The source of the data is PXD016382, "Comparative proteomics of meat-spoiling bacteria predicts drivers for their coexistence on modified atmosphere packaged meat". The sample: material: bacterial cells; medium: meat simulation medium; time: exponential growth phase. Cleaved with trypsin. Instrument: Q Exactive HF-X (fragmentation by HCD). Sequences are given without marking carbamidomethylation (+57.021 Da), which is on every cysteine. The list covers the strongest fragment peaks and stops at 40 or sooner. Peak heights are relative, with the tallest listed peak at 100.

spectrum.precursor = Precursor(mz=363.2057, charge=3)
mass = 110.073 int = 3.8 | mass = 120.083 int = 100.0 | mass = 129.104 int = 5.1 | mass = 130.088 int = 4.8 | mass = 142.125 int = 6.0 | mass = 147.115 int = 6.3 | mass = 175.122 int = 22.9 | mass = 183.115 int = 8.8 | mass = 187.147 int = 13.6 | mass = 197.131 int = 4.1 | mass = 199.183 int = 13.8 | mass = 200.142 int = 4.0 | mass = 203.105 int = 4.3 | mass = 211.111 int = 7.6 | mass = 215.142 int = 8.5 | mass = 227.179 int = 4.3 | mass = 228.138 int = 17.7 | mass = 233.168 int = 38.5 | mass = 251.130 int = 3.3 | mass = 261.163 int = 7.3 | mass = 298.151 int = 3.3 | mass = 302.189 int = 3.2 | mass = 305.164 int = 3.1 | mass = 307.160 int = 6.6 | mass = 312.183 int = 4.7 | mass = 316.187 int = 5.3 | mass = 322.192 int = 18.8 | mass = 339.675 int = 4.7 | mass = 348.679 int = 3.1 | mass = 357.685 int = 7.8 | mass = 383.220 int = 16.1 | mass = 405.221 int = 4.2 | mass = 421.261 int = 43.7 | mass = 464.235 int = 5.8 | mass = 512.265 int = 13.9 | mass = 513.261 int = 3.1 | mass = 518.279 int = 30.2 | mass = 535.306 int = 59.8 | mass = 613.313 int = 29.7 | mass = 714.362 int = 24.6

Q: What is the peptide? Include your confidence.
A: FLLTTEAHR, almost certain

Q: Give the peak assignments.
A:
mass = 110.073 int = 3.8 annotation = imm H | mass = 120.083 int = 100.0 annotation = imm F | mass = 129.104 int = 5.1 annotation = none | mass = 130.088 int = 4.8 annotation = none | mass = 142.125 int = 6.0 annotation = none | mass = 147.115 int = 6.3 annotation = none | mass = 175.122 int = 22.9 annotation = y1 | mass = 183.115 int = 8.8 annotation = none | mass = 187.147 int = 13.6 annotation = LT-28 internal | mass = 197.131 int = 4.1 annotation = LT-18 internal | mass = 199.183 int = 13.8 annotation = LL-28 internal | mass = 200.142 int = 4.0 annotation = none | mass = 203.105 int = 4.3 annotation = TT internal | mass = 211.111 int = 7.6 annotation = none | mass = 215.142 int = 8.5 annotation = LT internal | mass = 227.179 int = 4.3 annotation = LL internal | mass = 228.138 int = 17.7 annotation = none | mass = 233.168 int = 38.5 annotation = a2 | mass = 251.130 int = 3.3 annotation = none | mass = 261.163 int = 7.3 annotation = b2 | mass = 298.151 int = 3.3 annotation = none | mass = 302.189 int = 3.2 annotation = none | mass = 305.164 int = 3.1 annotation = none | mass = 307.160 int = 6.6 annotation = y5(2+) | mass = 312.183 int = 4.7 annotation = y2 | mass = 316.187 int = 5.3 annotation = none | mass = 322.192 int = 18.8 annotation = none | mass = 339.675 int = 4.7 annotation = none | mass = 348.679 int = 3.1 annotation = y6-18(2+) | mass = 357.685 int = 7.8 annotation = y6(2+) | mass = 383.220 int = 16.1 annotation = y3 | mass = 405.221 int = 4.2 annotation = y7-18(2+) | mass = 421.261 int = 43.7 annotation = none | mass = 464.235 int = 5.8 annotation = none | mass = 512.265 int = 13.9 annotation = y4 | mass = 513.261 int = 3.1 annotation = none | mass = 518.279 int = 30.2 annotation = none | mass = 535.306 int = 59.8 annotation = none | mass = 613.313 int = 29.7 annotation = y5 | mass = 714.362 int = 24.6 annotation = y6

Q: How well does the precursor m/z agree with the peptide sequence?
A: m/z (calc) = 363.2013; error = +12.0 ppm.